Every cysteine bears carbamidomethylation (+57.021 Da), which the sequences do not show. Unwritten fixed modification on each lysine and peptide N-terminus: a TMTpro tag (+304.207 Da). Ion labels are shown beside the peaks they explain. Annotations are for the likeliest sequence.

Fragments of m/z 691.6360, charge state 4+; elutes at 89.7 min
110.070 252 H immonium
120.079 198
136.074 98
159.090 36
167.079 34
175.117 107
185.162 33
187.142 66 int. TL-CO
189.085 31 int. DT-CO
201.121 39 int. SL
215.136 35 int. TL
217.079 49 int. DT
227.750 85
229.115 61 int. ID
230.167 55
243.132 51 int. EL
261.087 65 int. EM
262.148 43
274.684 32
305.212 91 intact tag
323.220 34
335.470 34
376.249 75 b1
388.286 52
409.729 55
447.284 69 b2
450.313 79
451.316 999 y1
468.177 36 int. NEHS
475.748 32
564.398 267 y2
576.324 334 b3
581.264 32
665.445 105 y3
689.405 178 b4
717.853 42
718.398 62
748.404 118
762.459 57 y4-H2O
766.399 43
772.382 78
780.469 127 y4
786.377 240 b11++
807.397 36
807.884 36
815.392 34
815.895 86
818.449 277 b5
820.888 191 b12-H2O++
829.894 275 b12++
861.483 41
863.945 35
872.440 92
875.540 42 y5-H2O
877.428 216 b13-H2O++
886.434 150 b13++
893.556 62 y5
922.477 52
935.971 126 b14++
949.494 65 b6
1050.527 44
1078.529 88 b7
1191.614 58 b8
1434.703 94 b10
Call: AAELEMELNEHSLVIDTLK
Confidence: 0.99
Also possible: -
Calculated monoisotopic mass: 2762.5021 Da
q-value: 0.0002
Protein's organism: Homo sapiens

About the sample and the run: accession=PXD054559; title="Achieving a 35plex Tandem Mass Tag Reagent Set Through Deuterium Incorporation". Sample source (organism): Homo sapiens. Digest: trypsin. Dissociation method: HCD.